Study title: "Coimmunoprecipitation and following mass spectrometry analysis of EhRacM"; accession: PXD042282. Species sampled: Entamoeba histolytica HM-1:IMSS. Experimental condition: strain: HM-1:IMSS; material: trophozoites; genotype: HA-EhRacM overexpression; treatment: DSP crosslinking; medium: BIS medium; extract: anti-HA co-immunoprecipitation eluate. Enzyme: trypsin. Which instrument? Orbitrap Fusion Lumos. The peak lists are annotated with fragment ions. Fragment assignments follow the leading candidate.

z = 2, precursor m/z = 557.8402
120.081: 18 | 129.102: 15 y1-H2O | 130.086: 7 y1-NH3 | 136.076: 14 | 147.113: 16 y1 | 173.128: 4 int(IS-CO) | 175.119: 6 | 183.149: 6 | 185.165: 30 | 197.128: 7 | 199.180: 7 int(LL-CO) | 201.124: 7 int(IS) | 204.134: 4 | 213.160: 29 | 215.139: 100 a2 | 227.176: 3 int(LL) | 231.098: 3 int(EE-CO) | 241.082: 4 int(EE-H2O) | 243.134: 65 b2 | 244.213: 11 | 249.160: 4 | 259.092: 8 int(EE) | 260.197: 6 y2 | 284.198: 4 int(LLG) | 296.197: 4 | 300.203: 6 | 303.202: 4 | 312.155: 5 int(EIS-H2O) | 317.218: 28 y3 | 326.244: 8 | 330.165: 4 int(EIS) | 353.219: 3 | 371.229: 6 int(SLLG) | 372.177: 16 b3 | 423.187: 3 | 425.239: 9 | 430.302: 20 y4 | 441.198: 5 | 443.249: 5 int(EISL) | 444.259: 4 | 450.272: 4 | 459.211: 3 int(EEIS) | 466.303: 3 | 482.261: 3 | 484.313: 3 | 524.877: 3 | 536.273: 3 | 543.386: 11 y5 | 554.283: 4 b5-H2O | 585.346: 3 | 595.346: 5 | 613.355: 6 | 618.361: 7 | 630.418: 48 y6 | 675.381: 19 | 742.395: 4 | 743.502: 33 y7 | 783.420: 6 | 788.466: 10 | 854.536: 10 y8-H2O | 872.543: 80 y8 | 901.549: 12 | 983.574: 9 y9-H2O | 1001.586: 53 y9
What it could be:
1) IEEISLLGLK: firm
Formula: C51H91N11O16
Calculated monoisotopic mass: 1113.6645 Da
Precursor error: +1.2 ppm
Share of listed intensity explained: 69%
Backbone bonds with an ion: 9 of 9
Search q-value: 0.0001
Organism: Entamoeba histolytica
Residues the ladder does not order: none